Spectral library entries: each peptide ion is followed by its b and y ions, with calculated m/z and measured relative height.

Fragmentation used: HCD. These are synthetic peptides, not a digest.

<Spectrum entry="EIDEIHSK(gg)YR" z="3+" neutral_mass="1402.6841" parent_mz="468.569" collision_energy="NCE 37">
<mz_array>175.12 243.13 334.18 338.18 358.16 402.71 459.25 523.77 580.32 581.29 667.35 804.41 917.50</mz_array>
<intensity_array>120 20 20 120 20 549 60 10 160 120 999 589 90</intensity_array>
<ann>"y1+" "b2+" "y4++" "y2+" "b3+" "y5++" "y6++" "y7++" "y3+" "y8++" "y4+" "y5+" "y6+"</ann>
</Spectrum>

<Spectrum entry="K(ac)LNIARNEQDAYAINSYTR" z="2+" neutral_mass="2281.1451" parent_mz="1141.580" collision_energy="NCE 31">
<mz_array>175.12 284.20 398.24 511.32 526.26 612.82 640.30 648.34 738.46 765.39 824.43 942.96 981.55 987.49 1058.53 1173.55 1224.63 1295.67 1301.61 1430.65 1458.73 1529.77 1544.70 1642.85</mz_array>
<intensity_array>180 90 140 50 40 50 100 130 50 50 60 40 150 40 979 50 999 40 100 50 110 100 60 120</intensity_array>
<ann>"y1+" "b2+" "b3+" "b4+" "y4+" "b10++" "y5+" "b11++" "b6+" "b13++" "y7+" "y16++" "b8+" "y8+" "y9+" "y10+" "b10+" "b11+" "y11+" "y12+" "b12+" "b13+" "y13+" "b14+"</ann>
</Spectrum>

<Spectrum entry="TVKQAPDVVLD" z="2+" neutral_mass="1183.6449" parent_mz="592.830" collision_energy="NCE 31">
<mz_array>134.04 201.12 247.13 346.20 370.70 420.23 457.28 469.77 528.31 657.35 740.39 839.46 938.53 984.54</mz_array>
<intensity_array>40 140 889 60 190 480 60 80 240 60 480 999 609 110</intensity_array>
<ann>"y1+" "b2+" "y2+" "y3+" "b7++" "b8++" "b4+" "b9++" "b5+" "y6+" "b7+" "b8+" "b9+" "y9+"</ann>
</Spectrum>

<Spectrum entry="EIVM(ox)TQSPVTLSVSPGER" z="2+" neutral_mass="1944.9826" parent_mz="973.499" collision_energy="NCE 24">
<mz_array>175.12 243.13 342.20 361.18 458.24 489.24 545.27 590.29 644.34 718.34 729.38 731.37 802.90 805.38 844.45 852.44 945.50 1001.50 1044.57 1102.54 1141.62 1215.63 1228.65 1302.66 1356.71 1401.73 1457.76 1488.76 1604.79 1703.86</mz_array>
<intensity_array>50 90 80 20 629 150 819 110 140 170 20 669 180 240 170 210 340 90 40 40 999 110 739 30 230 40 270 50 90 10</intensity_array>
<ann>"y1+" "b2+" "b3+" "y3+" "y4+" "b4+" "y5+" "b5+" "y6+" "b6+" "y14++" "y7+" "y15++" "b7+" "y8+" "y16++" "y9+" "b9+" "y10+" "b10+" "y11+" "b11+" "y12+" "b12+" "y13+" "b13+" "y14+" "b14+" "y15+" "y16+"</ann>
</Spectrum>

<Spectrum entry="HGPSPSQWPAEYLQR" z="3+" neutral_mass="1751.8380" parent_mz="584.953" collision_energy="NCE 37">
<mz_array>175.12 195.09 303.18 379.17 416.26 438.73 563.26 579.32 691.32 708.37 779.40 876.46 1062.54</mz_array>
<intensity_array>130 20 20 170 60 110 90 210 400 210 360 999 80</intensity_array>
<ann>"y1+" "b2+" "y2+" "b4+" "y3+" "y7++" "b6+" "y4+" "b7+" "y5+" "y6+" "y7+" "y8+"</ann>
</Spectrum>

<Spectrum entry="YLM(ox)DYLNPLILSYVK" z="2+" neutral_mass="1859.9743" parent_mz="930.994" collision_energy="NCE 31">
<mz_array>147.11 246.18 277.15 409.24 424.19 496.28 539.22 609.36 702.28 722.44 932.58 1046.62 1159.71 1322.77 1437.80</mz_array>
<intensity_array>516 161 387 193 193 451 419 516 161 129 999 548 548 129 322</intensity_array>
<ann>"y1+" "y2+" "b2+" "y3+" "b3+" "y4+" "b4+" "y5+" "b5+" "y6+" "y8+" "y9+" "y10+" "y11+" "y12+"</ann>
</Spectrum>

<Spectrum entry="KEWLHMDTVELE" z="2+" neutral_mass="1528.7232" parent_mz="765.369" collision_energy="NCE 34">
<mz_array>148.06 258.14 261.14 413.21 444.22 470.72 521.24 570.78 635.30 691.84 694.37 825.41 940.43 973.43 1041.48 1140.55 1269.59</mz_array>
<intensity_array>999 100 919 40 70 430 749 340 539 70 380 190 180 40 270 260 420</intensity_array>
<ann>"y1+" "b2+" "y2+" "b6++" "b3+" "b7++" "b8++" "b9++" "b10++" "b11++" "b5+" "b6+" "b7+" "y8+" "b8+" "b9+" "b10+"</ann>
</Spectrum>

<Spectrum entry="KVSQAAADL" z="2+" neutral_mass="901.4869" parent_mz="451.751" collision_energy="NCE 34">
<mz_array>132.10 222.13 228.17 247.13 257.65 293.17 315.20 318.17 328.69 386.20 443.26 514.30 585.34 656.37 771.40 774.40</mz_array>
<intensity_array>999 20 60 789 80 80 50 50 10 50 160 420 340 220 509 130</intensity_array>
<ann>"y1+" "b4++" "b2+" "y2+" "b5++" "b6++" "b3+" "y3+" "b7++" "b8++" "b4+" "b5+" "b6+" "b7+" "b8+" "y8+"</ann>
</Spectrum>